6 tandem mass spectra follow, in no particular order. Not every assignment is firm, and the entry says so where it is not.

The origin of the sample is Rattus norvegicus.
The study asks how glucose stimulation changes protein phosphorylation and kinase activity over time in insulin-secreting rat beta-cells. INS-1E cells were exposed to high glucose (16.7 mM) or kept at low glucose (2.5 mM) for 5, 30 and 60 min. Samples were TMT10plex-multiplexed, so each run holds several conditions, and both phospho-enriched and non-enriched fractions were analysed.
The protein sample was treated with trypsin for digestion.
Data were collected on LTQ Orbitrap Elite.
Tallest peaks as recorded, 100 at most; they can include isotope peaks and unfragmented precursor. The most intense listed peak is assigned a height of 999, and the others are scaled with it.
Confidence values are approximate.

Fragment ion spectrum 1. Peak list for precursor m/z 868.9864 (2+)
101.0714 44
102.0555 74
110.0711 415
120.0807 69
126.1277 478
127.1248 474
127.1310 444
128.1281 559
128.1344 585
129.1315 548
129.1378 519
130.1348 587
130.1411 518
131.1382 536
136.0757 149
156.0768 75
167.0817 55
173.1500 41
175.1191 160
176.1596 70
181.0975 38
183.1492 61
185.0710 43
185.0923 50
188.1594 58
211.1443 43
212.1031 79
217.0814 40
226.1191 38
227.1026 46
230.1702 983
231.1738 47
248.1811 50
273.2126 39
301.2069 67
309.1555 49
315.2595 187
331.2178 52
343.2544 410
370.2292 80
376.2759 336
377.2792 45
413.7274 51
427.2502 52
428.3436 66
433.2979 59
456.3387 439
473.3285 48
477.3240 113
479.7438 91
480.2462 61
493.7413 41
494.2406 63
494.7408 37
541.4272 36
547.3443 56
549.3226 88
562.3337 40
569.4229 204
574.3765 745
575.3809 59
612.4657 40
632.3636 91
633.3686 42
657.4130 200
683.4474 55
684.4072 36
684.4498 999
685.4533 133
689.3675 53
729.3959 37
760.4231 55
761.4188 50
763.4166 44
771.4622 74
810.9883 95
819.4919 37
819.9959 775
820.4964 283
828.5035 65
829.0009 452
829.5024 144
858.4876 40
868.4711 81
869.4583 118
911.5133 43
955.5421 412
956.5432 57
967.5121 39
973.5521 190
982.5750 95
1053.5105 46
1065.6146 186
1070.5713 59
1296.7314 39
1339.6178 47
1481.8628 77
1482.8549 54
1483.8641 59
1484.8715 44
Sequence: [+229.1629]-LLLDPSNT[+79.9663]PTK[+229.1629] - high
Calculated monoisotopic mass: 1735.9527 Da
Explained intensity: 73%
Measured neutral mass: 1735.958 Da
What each peak is:
reporter ion	126.13
reporter ion	127.12
reporter ion	127.13
reporter ion	128.13
reporter ion	128.13
reporter ion	129.13
reporter ion	129.14
reporter ion	130.13
reporter ion	130.14
reporter ion	131.14
int. PS-H2O	167.08
int. PS	185.09
cleaved tag	230.17
cleaved tag M+1	231.17
a1	315.26
b1	343.25
y1	376.28
y1 M+1	377.28
a2	428.34
b2	456.34
y2	477.32
a3	541.43
b3	569.42
y3	574.38
y3 M+1	575.38
y4-H3PO4	657.41
b4	684.45
b4 M+1	685.45
y5-H3PO4	771.46
precursor-H3PO4^2	820.00
precursor-H3PO4^2 M+1	820.50
y6-H3PO4	858.49
y7-H3PO4	955.54
y7-H3PO4 M+1	956.54
b7	982.58
y7	1053.51
b8-H3PO4	1065.61
y8-H3PO4	1070.57
y10-H3PO4	1296.73

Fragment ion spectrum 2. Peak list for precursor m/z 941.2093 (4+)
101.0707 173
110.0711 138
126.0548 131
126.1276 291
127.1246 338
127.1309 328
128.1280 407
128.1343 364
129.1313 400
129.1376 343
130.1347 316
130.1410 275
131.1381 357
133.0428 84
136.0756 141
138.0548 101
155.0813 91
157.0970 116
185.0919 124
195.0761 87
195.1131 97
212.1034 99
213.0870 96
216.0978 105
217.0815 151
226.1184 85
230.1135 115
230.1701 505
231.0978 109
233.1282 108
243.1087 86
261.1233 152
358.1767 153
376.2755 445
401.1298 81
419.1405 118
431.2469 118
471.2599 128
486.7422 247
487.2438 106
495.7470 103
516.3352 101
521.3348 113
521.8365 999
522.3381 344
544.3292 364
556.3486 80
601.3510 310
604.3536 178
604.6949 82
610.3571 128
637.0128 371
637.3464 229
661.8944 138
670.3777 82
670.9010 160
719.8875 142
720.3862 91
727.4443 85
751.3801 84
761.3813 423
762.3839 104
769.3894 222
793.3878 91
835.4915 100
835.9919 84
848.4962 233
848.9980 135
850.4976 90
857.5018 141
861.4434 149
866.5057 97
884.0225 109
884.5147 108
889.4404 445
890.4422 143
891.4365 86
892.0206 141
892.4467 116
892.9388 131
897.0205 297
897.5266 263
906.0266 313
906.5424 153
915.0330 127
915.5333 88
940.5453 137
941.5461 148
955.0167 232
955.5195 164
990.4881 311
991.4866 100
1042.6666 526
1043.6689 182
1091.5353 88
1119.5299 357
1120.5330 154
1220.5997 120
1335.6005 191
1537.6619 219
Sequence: [+229.1629]-GGSLGC[+57.0215]QTETDSDTQSPPYLGATS[+79.9663]PPK[+229.1629]DK[+229.1629] - high
Calculated monoisotopic mass: 3760.8112 Da
Explained intensity: 73%
Measured neutral mass: 3760.808 Da
What each peak is:
immonium Q	101.07
reporter ion	126.13
reporter ion	127.12
reporter ion	127.13
reporter ion	128.13
reporter ion	128.13
reporter ion	129.13
reporter ion	129.14
reporter ion	130.13
reporter ion	130.14
reporter ion	131.14
immonium C(cam)	133.04
immonium Y	136.08
int. SP-CO	157.10
int. SP	185.09
int. PP	195.11
int. QT-H2O	212.10
int. TE-H2O	213.09
int. QS	216.10
int. TD	217.08
int. QT	230.11
cleaved tag	230.17
int. TE	231.10
int. PY-CO	233.13
int. PY	261.12
int. PPY	358.18
y1	376.28
int. TDSD	419.14
b3	431.25
int. PPYL	471.26
a4	516.34
y5^2	521.84
y5^2 M+1	522.34
b4	544.33
y6-H3PO4^2	556.35
b5	601.35
y13^3	637.01
y13^3 M+1	637.35
y9-H3PO4^2	670.90
y9^2	719.89
y9^2 M+1	720.39
y10-H3PO4^2	727.44
b6	761.38
b6 M+1	762.38
y12-H3PO4^2	857.50
a7	861.44
b7	889.44
b7 M+1	890.44
y13-H3PO4^2	906.03
y13^2	955.02
y13^2 M+1	955.52
b8	990.49
b8 M+1	991.49
y5	1042.67
y5 M+1	1043.67
a9	1091.54
b9	1119.53
b9 M+1	1120.53
b11	1335.60
b13	1537.66

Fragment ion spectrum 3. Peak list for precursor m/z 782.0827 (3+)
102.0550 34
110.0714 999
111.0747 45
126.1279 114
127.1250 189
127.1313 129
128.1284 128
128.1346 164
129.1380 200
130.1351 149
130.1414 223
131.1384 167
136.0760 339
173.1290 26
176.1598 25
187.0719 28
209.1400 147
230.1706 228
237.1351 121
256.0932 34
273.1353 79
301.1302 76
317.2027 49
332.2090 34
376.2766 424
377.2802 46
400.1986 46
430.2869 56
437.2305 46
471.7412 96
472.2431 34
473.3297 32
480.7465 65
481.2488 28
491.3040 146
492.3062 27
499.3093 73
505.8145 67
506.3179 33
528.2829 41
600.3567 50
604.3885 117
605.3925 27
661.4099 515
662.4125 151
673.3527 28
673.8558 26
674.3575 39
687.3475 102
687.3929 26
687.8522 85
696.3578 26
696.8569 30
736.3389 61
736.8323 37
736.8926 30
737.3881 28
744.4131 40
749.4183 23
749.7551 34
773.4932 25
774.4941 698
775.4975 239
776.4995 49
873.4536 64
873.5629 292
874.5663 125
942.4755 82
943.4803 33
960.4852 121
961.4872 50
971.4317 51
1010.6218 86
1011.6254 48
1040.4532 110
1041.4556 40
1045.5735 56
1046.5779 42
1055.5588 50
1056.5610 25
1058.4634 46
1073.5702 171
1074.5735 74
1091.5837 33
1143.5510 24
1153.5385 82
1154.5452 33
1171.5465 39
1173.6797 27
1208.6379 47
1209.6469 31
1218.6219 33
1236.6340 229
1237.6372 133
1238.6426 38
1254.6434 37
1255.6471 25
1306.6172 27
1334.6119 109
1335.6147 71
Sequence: [+229.1629]-SLSTS[+79.9663]GESLYHVLGLDK[+229.1629] - low or [+229.1629]-SLS[+79.9663]TSGESLYHVLGLDK[+229.1629] - very low
Measured neutral mass: 2343.226 Da
What each peak is under the best match:
immonium E	102.06
immonium H	110.07
immonium H M+1	111.07
reporter ion	126.13
reporter ion	127.13
reporter ion	127.13
reporter ion	128.13
reporter ion	128.13
reporter ion	129.14
reporter ion	130.14
reporter ion	130.14
reporter ion	131.14
immonium Y	136.08
int. GE	187.07
int. HV-CO	209.14
cleaved tag	230.17
int. HV	237.14
int. YH-CO	273.14
int. YH	301.13
b1	317.20
y1	376.28
y1 M+1	377.28
int. YHV	400.20
b2	430.29
y2	491.30
y2 M+1	492.31
b3-H2O	499.31
y7^2	505.81
y7^2 M+1	506.32
b4-H2O	600.36
y3	604.39
y3 M+1	605.39
y4	661.41
y4 M+1	662.41
b11-H3PO4^2	687.35
b11-H3PO4^2 M+1	687.85
b11^2	736.34
b6-H3PO4	744.41
precursor-H3PO4^3	749.42
precursor-H3PO4^3 M+1	749.76
y5	774.49
y5 M+1	775.50
y5 M+2	776.50
b7-H3PO4	873.45
y6	873.56
y6 M+1	874.57
b8-H3PO4	960.49
b8-H3PO4 M+1	961.49
b7	971.43
y7	1010.62
y7 M+1	1011.63
b8-H2O	1040.45
b8-H2O M+1	1041.46
b8	1058.46
b9-H3PO4	1073.57
b9-H3PO4 M+1	1074.57
a9	1143.55
b9-H2O	1153.54
b9-H2O M+1	1154.55
b9	1171.55
y8	1173.68
b10-H3PO4	1236.63
b10-H3PO4 M+1	1237.64
b10-H3PO4 M+2	1238.64
a10	1306.62
b10	1334.61
b10 M+1	1335.61

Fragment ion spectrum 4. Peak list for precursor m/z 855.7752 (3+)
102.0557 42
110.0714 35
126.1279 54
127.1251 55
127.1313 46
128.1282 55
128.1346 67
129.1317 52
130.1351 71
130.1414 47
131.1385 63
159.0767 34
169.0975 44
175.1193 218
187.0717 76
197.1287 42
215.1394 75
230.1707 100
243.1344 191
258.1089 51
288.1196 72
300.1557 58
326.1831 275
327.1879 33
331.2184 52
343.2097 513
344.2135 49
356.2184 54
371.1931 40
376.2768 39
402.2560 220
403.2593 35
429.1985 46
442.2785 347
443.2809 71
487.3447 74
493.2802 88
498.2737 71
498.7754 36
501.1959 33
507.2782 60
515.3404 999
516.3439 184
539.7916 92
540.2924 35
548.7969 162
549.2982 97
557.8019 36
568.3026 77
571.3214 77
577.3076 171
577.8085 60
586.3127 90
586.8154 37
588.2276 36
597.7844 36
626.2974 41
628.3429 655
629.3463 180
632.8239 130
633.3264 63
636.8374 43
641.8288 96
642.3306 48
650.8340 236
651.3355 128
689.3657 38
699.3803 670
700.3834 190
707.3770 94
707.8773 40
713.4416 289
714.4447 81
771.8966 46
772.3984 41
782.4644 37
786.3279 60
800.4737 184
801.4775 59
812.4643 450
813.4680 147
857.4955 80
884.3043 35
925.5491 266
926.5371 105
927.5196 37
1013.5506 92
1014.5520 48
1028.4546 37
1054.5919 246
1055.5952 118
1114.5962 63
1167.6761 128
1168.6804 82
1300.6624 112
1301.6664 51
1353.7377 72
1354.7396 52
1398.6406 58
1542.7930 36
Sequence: [+229.1629]-TALPTSGS[+79.9663]STGELELLAGEVPAR - fairly high or [+229.1629]-TALPTSGSS[+79.9663]TGELELLAGEVPAR - very low
Calculated monoisotopic mass: 2564.2938 Da
Explained intensity: 78%
Measured neutral mass: 2564.304 Da
What each peak is under the best match:
immonium E	102.06
reporter ion	126.13
reporter ion	127.13
reporter ion	127.13
reporter ion	128.13
reporter ion	128.13
reporter ion	129.13
reporter ion	130.14
reporter ion	130.14
reporter ion	131.14
int. TG	159.08
int. PA	169.10
y1	175.12
int. GE	187.07
int. VP	197.13
int. EL-CO	215.14
cleaved tag	230.17
int. EL	243.13
int. AGE	258.11
int. TGE	288.12
int. GEL	300.16
y3-NH3	326.18
y3-NH3 M+1	327.19
b1	331.22
y3	343.21
y3 M+1	344.21
int. LEL	356.22
int. LAGE	371.19
b2	402.26
b2 M+1	403.26
int. GELE	429.20
y4	442.28
y4 M+1	443.28
a3	487.34
b3	515.34
b3 M+1	516.34
y5	571.32
y6	628.34
y6 M+1	629.35
y7	699.38
y7 M+1	700.38
b5	713.44
b5 M+1	714.44
b6-H2O	782.46
b6	800.47
b6 M+1	801.48
y8	812.46
y8 M+1	813.47
b7	857.50
y9	925.55
b9-H3PO4	1013.55
b9-H3PO4 M+1	1014.55
y10	1054.59
y10 M+1	1055.60
b10-H3PO4	1114.60
y11	1167.68
y11 M+1	1168.68
b12-H3PO4	1300.66
b12-H3PO4 M+1	1301.67
y13	1353.74
y13 M+1	1354.74
b12	1398.64
b14-H3PO4	1542.79

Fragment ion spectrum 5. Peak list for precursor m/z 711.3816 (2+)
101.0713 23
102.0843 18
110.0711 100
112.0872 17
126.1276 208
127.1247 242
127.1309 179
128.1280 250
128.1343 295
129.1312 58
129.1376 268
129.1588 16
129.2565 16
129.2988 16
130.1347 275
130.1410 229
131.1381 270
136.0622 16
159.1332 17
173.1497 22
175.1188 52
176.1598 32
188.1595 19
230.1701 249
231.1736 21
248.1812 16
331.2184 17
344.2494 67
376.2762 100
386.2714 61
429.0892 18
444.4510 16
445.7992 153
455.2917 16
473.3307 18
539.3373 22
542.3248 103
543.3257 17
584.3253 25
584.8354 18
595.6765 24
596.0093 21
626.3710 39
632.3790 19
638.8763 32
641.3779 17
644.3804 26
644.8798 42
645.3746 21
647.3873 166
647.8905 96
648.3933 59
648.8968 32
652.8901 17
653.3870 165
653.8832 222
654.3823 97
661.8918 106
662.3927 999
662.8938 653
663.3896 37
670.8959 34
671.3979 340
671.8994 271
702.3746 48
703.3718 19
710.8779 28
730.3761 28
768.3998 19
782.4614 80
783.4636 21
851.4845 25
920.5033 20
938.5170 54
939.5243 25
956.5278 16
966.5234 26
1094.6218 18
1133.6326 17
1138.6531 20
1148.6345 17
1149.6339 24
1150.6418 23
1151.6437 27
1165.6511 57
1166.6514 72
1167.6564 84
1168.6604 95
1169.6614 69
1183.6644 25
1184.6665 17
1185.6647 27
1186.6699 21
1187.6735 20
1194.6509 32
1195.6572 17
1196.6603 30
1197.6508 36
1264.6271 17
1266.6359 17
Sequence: [+229.1629]-RSS[+79.9663]GVSYK[+229.1629] - medium or [+229.1629]-RS[+79.9663]SGVSYK[+229.1629] - very low
Measured neutral mass: 1420.749 Da
What each peak is under the best match:
immonium R-NH3	112.09
reporter ion	126.13
reporter ion	127.12
reporter ion	127.13
reporter ion	128.13
reporter ion	128.13
reporter ion	129.13
reporter ion	129.14
reporter ion	130.13
reporter ion	130.14
reporter ion	131.14
cleaved tag	230.17
cleaved tag M+1	231.17
y1	376.28
b1	386.27
b2-H2O	455.29
y2	539.34
b3-H3PO4	542.32
b3-H3PO4 M+1	543.33
y3	626.37
precursor-H3PO4^2	662.39
precursor-H3PO4^2 M+1	662.89
precursor-H3PO4^2 M+2	663.39
precursor-H2O^2	702.37
y5	782.46
y5 M+1	783.46
y6-H3PO4	851.48
y7-H3PO4	938.52
y7-H3PO4 M+1	939.52

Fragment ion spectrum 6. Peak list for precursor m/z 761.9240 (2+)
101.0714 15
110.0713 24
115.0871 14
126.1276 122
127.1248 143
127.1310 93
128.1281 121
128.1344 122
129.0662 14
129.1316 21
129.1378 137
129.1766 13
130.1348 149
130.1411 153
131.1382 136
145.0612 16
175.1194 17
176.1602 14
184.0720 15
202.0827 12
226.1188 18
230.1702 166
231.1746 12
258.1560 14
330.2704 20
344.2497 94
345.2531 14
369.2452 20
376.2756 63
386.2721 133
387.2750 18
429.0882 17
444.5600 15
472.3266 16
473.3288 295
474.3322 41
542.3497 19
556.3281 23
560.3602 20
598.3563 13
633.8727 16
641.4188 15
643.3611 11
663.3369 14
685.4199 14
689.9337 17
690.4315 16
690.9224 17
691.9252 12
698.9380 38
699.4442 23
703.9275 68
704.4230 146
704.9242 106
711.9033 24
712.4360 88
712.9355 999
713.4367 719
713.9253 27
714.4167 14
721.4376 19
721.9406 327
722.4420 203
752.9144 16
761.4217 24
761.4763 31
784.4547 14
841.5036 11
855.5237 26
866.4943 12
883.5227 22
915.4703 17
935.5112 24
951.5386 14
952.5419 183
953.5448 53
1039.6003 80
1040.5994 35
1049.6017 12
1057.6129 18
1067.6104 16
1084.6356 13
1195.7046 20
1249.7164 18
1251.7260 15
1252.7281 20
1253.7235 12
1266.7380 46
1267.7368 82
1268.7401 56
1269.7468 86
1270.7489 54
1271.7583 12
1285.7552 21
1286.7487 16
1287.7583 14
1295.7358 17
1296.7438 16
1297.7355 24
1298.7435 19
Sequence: [+229.1629]-RPTEAVS[+79.9663]PK[+229.1629] - high
Calculated monoisotopic mass: 1521.8322 Da
Explained intensity: 64%
Measured neutral mass: 1521.833 Da
What each peak is:
reporter ion	126.13
reporter ion	127.12
reporter ion	127.13
reporter ion	128.13
reporter ion	128.13
reporter ion	129.13
reporter ion	129.14
reporter ion	130.13
reporter ion	130.14
reporter ion	131.14
cleaved tag	230.17
cleaved tag M+1	231.17
y1	376.28
b1	386.27
b1 M+1	387.28
y2	473.33
y2 M+1	474.33
y3-H3PO4	542.35
y4-H3PO4	641.42
precursor-H3PO4^2	712.94
precursor-H3PO4^2 M+1	713.44
precursor-H2O^2	752.91
b5	784.45
y6-H3PO4	841.50
a6	855.52
b6-NH3	866.49
b6	883.52
b7-H3PO4	952.54
b7-H3PO4 M+1	953.54
y8-H3PO4	1039.60
y8-H3PO4 M+1	1040.60
b8-H3PO4	1049.60